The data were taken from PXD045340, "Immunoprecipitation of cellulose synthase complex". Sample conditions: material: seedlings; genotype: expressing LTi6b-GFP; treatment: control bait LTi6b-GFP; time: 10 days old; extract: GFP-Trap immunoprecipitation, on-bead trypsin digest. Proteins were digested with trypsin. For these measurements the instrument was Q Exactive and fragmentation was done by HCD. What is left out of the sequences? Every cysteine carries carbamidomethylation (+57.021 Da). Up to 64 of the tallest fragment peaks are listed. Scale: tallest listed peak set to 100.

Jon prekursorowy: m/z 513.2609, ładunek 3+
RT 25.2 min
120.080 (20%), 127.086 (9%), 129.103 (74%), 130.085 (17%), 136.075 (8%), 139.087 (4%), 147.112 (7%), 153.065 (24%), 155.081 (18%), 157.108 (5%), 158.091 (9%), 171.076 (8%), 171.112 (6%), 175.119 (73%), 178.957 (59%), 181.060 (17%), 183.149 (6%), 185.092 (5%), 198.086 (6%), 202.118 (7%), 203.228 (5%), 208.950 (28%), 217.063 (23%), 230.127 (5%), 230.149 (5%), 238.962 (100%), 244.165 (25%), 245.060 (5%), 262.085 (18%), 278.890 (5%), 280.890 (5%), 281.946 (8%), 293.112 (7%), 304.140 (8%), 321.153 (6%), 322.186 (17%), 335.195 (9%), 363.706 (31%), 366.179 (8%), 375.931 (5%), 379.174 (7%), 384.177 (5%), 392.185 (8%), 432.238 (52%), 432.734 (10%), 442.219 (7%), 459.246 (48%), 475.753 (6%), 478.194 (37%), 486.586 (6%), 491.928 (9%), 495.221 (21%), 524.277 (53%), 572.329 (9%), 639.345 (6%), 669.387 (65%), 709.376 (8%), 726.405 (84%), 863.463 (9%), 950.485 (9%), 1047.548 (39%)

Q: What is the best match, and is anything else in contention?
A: M[Oxidation]NTKPSHGPIHFR
Probability correct: 99%

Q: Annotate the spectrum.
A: 175.119 y1; 322.186 y2; 459.246 y3; 230.127 y3 2+; 572.329 y4; 669.387 y5; 335.195 y5 2+; 726.405 y6; 363.706 y6 2+; 863.463 y7; 432.238 y7 2+; 475.753 y8 2+; 1047.548 y9; 524.277 y9 2+; 262.085 b2; 157.108 y1-H2O; 158.091 y1-NH3; 442.219 y3-NH3; 709.376 y6-NH3; 198.086 b2-CH4SO; 245.060 b2-NH3; 491.928 parent-CH4SO 3+; 127.086 int GP-CO; 155.081 int GP; 185.092 int PS; 230.149 int TK; 379.174 int PSHG; 120.080 imm. F

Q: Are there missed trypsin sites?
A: None were missed.